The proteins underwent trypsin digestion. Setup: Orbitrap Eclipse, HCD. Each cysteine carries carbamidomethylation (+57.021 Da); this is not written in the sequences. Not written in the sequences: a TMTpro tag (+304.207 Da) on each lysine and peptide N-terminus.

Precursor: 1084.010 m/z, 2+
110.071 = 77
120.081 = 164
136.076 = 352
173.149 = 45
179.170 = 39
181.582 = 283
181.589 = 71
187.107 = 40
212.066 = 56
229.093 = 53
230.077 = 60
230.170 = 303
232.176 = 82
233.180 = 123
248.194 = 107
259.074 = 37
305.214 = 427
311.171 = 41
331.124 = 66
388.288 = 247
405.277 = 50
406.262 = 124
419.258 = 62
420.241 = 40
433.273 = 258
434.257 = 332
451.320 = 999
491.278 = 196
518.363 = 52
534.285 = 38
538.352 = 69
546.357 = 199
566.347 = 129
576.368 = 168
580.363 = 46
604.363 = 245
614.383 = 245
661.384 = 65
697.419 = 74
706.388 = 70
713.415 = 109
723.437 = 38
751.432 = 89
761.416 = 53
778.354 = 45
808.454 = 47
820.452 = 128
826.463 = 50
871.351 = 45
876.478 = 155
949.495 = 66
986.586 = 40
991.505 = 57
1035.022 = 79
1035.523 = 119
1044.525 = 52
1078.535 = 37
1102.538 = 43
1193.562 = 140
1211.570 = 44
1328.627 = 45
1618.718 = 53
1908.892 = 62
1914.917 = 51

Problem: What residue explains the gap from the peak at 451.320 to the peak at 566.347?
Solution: The match is aspartate (D): gap 115.027, residue mass 115.027.

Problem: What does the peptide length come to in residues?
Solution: Residues: 12.

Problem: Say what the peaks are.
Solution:
451.320	y1
566.347	y2
713.415	y3
876.478	y4
991.505	y5
434.257	b1
491.278	b2
604.363	b3
751.432	b4
1102.538	y6-H2O
820.452	b5-H3PO4
949.495	b6-H3PO4
1078.535	b7-H3PO4
1193.562	b8-H3PO4
1618.718	b11-H3PO4
406.262	a1
576.368	a3
723.437	a4
1035.022	p-H3PO4(2+)
120.081	imm. F
136.076	imm. Y
305.214	intact tag
1035.523	p-H3PO4(2+) M+1

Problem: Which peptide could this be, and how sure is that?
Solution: EGLFS[+79.9663]EEDYFDK
Match confidence: confident, 99%
Runners-up: none in contention

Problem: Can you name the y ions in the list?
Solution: y1, y2, y3, y4 and y5.

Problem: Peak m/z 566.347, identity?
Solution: At m/z 566.347: y2, corresponding to the last 2 residues (DK), charge 1+.